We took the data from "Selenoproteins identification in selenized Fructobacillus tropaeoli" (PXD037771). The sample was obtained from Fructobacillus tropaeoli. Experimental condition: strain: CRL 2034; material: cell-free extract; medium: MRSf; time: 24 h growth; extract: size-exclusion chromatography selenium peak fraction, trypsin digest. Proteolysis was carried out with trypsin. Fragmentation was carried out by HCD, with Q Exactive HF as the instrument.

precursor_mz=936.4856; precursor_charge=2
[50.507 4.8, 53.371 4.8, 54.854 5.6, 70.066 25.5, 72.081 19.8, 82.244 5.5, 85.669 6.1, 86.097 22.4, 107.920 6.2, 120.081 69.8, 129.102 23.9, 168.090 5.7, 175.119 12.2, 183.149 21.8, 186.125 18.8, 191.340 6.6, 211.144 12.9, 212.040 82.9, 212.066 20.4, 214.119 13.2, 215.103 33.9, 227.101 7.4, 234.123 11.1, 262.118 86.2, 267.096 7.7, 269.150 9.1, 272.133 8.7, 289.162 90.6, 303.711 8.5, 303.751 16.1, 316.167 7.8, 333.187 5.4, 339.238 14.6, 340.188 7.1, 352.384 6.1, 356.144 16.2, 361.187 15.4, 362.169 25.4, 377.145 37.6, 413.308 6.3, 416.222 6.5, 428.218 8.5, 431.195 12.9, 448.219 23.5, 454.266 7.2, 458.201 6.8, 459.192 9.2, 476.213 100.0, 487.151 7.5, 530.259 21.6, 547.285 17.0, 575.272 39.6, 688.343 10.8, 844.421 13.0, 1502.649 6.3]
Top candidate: VDFNVPIKDGVIGNDNR [0.99]
PTMs: none
Formula: C81H130N24O27
Intensity explained: 70%
Bond coverage: 8 of 16
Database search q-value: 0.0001
Organism: Fructobacillus tropaeoli
Measured neutral mass: 1870.957 Da
Fragment assignments: {"175.119": "y1", "289.162": "y2", "688.343": "y6", "844.421": "y8", "215.103": "b2", "362.169": "b3", "476.213": "b4", "575.272": "b5", "272.133": "y2-17", "458.201": "b4-18", "459.192": "b4-17", "448.219": "a4", "547.285": "a5", "183.149": "PI-28 internal", "186.125": "NV-28 internal", "211.144": "PI internal", "214.119": "NV internal", "234.123": "FN-28 internal", "262.118": "FN internal", "339.238": "PIK internal", "361.187": "FNV internal", "377.145": "DFN internal", "454.266": "PIKD internal", "70.066": "imm(P)", "72.081": "imm(V)", "86.097": "imm(L/I)", "120.081": "imm(F)"}